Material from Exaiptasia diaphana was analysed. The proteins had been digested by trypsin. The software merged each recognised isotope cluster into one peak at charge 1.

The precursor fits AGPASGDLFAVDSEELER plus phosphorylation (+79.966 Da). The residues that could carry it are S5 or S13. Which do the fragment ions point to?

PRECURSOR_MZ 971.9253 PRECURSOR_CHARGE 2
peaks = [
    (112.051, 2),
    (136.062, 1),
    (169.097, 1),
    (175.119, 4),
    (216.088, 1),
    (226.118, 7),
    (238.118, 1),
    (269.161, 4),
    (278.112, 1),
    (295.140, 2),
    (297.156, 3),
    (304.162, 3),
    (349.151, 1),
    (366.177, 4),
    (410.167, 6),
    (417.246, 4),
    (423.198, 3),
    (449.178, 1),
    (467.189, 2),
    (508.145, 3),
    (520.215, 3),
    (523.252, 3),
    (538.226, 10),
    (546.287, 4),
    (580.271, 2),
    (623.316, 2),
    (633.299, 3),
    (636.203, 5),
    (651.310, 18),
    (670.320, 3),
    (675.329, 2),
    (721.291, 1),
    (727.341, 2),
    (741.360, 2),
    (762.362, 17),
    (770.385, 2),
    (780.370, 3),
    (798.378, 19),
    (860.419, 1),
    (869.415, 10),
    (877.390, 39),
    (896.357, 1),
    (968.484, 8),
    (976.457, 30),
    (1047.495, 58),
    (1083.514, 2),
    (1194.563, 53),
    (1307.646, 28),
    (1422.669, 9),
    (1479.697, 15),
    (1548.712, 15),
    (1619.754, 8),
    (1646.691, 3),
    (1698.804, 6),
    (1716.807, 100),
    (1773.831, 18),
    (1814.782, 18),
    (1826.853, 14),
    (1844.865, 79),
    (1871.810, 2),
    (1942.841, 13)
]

The modification must be on S5, not on S13, to fit y7 at 877.390, y9 at 1047.495 and y10 at 1194.563. It sits on S5: AGPAS[+79.9663]GDLFAVDSEELER.

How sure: very high
Fragment matches:
- y16-H3PO4, 1716.807
- y9, 1047.495
- y10, 1194.563
- y7, 877.390
- y8, 976.457
- y11, 1307.646
- b9-H3PO4, 798.378
- b8-H3PO4, 651.310
- y16, 1814.782
- y17-H3PO4, 1773.831
- y6, 762.362
- y14-H3PO4, 1548.712
- y13, 1479.697
- p, 1942.841
- b10-H3PO4, 869.415
- b7-H3PO4, 538.226
- y12, 1422.669
- b11-H3PO4, 968.484
- y15-H3PO4, 1619.754
- b3, 226.118
- b7, 636.203
- y1, 175.119
- y4, 546.287
- b5-H3PO4, 366.177
- a4, 269.161
- y3, 417.246
- y14, 1646.691
- b6-H3PO4, 423.198
- b4, 297.156
- y2, 304.162
- internal-PAS[+79.9663]GD, 508.145
- b12-H3PO4, 1083.514
- y17, 1871.810
- y5, 675.329
- internal-PA, 169.097
- b9, 896.357